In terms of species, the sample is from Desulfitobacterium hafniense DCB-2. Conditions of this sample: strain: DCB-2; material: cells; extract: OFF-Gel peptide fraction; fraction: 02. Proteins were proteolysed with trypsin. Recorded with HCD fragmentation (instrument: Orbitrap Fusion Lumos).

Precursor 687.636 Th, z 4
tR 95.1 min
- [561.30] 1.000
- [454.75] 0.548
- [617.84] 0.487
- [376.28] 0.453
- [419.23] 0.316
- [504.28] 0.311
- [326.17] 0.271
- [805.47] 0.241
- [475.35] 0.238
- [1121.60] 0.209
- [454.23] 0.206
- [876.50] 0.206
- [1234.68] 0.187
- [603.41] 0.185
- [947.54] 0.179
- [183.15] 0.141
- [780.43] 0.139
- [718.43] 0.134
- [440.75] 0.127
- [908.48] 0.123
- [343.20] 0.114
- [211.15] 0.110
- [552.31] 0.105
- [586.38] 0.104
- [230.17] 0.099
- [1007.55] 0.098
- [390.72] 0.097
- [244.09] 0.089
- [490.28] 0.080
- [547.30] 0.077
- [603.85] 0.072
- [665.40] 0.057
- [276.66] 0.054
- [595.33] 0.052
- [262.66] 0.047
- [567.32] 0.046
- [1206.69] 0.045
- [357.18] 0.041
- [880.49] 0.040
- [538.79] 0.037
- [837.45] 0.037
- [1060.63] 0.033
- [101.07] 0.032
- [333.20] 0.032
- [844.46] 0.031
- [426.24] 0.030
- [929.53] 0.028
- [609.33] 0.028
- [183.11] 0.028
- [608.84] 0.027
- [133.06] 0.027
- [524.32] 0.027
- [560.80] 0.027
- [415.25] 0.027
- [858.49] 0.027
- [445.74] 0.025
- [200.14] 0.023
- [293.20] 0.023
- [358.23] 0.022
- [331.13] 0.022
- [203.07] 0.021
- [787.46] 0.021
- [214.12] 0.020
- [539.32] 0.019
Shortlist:
  (tmt)-QGHLDGAVNIPLDQLAASDQVK(tmt) (99%)
Matched intensity: 91%
Backbone bonds with an ion: 18 of 21
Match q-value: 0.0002
Protein: Rhodanese domain protein (Dhaf_1508, B8FP35)
Residues: 251-272
Taxon: Desulfitobacterium hafniense
Residues the ladder does not order: P11-Q14
Interpreted peaks:
- [561.30] 1.000 (b9++)
- [454.75] 0.548 (b7++)
- [617.84] 0.487 (b10++)
- [376.28] 0.453 (y1)
- [419.23] 0.316 (b6++)
- [504.28] 0.311 (b8++)
- [326.17] 0.271 (int. PLD)
- [805.47] 0.241 (y5)
- [475.35] 0.238 (y2)
- [1121.60] 0.209 (b9)
- [454.23] 0.206 (int. PLDQ)
- [876.50] 0.206 (y6)
- [1234.68] 0.187 (b10)
- [603.41] 0.185 (y3)
- [947.54] 0.179 (y7)
- [183.15] 0.141 (int. IP-CO)
- [780.43] 0.139 (b5)
- [718.43] 0.134 (y4)
- [440.75] 0.127 (unassigned)
- [908.48] 0.123 (b7)
- [343.20] 0.114 (int. LAAS)
- [211.15] 0.110 (int. IP)
- [552.31] 0.105 (b3)
- [586.38] 0.104 (y3-NH3)
- [230.17] 0.099 (whole tag)
- [1007.55] 0.098 (b8)
- [390.72] 0.097 (b5++)
- [244.09] 0.089 (int. DQ)
- [490.28] 0.080 (unassigned)
- [547.30] 0.077 (unassigned)
- [603.85] 0.072 (unassigned)
- [665.40] 0.057 (b4)
- [276.66] 0.054 (b3++)
- [595.33] 0.052 (unassigned)
- [262.66] 0.047 (unassigned)
- [567.32] 0.046 (int. PLDQL)
- [1206.69] 0.045 (a10)
- [357.18] 0.041 (int. LDQ)
- [880.49] 0.040 (a7)
- [538.79] 0.037 (unassigned)
- [837.45] 0.037 (b6)
- [1060.63] 0.033 (y8)
- [101.07] 0.032 (imm(Q))
- [333.20] 0.032 (b4++)
- [844.46] 0.031 (b14++)
- [426.24] 0.030 (unassigned)
- [929.53] 0.028 (y7-H2O)
- [609.33] 0.028 (b10-NH3++)
- [183.11] 0.028 (unassigned)
- [608.84] 0.027 (b10-H2O++)
- [133.06] 0.027 (unassigned)
- [524.32] 0.027 (a3)
- [560.80] 0.027 (unassigned)
- [415.25] 0.027 (b2)
- [858.49] 0.027 (y6-H2O)
- [445.74] 0.025 (b7-H2O++)
- [200.14] 0.023 (unassigned)
- [293.20] 0.023 (unassigned)
- [358.23] 0.022 (b1)
- [331.13] 0.022 (int. SDQ)
- [203.07] 0.021 (int. SD)
- [787.46] 0.021 (y5-H2O)
- [214.12] 0.020 (int. VN)
- [539.32] 0.019 (unassigned)